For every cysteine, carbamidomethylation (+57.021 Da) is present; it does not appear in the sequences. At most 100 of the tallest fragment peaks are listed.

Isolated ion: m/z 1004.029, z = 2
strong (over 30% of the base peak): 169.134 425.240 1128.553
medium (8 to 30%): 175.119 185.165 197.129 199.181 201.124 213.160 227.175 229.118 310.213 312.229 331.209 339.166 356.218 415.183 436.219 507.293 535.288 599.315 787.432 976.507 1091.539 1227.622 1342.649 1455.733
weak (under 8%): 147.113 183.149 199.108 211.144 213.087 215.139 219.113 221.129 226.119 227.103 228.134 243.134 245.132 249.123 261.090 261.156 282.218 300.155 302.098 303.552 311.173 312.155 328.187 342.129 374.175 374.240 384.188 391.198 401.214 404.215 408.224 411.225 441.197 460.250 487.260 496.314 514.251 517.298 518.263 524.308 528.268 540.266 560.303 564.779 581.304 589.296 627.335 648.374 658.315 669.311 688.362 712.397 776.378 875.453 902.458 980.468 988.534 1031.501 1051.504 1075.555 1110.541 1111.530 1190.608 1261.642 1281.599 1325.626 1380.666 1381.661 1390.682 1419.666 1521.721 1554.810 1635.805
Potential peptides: {"QNLPVLDVPEDVVEEGVR": "90%"}
PTMs: none
Molecular formula: C87H143N23O31
Calculated mass: 2006.0320 Da
Explained intensity: 48%
Bond coverage: 13 of 17
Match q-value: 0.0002
From protein: Transketolase (tkt, P66962)
Organism: Staphylococcus aureus
Neutral mass: 2006.043 Da
Order not shown by the fragments: Q1-P4, G16-V17
Labelled peaks: y1 (175.119), internal-LPV (310.213), internal-DVP (312.155), internal-VLD (328.187), y3 (331.209), b3-NH3 (339.166), internal-PED (342.129), internal-VEEG (415.183), internal-PVLD (425.240), b4-NH3 (436.219), internal-DVPE (441.197), y4 (460.250), internal-PVLDV (524.308), b5-NH3 (535.288), internal-PEDVV (540.266), y10(2+) (564.779), y5 (589.296), b6-NH3 (648.374), internal-PEDVVE (669.311), y6 (688.362), y7 (787.432), y8 (902.458), y9 (1031.501), y10-H2O (1110.541), y10-NH3 (1111.530), y10 (1128.553), y11 (1227.622), y12-NH3 (1325.626), y12 (1342.649), y13 (1455.733), y14 (1554.810)

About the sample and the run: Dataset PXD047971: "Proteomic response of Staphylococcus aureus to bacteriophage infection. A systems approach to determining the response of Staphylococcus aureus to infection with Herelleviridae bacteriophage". The sample was prepared from Staphylococcus aureus. The sample: strain: SA191REV (sequence type 239); material: cells; medium: LB. The protein sample was treated with trypsin for digestion. Acquisition was done on Q Exactive HF.